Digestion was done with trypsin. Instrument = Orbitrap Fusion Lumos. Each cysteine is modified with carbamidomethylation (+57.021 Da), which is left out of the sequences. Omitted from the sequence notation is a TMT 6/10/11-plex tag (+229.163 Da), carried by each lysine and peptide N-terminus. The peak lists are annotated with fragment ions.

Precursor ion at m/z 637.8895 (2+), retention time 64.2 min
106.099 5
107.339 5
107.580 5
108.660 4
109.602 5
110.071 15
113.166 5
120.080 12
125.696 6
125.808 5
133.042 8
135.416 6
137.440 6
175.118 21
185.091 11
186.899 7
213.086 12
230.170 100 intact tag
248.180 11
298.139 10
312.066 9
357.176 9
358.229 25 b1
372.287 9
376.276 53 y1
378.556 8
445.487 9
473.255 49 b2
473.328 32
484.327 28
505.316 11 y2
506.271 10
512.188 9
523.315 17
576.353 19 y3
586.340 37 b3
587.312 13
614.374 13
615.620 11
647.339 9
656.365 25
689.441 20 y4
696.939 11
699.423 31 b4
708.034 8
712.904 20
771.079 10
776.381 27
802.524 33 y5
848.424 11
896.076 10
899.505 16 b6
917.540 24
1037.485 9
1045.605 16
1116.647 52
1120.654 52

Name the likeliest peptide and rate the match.
QDILAEK
Confidence: confident, 99%

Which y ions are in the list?
y1, y2, y3, y4 and y5.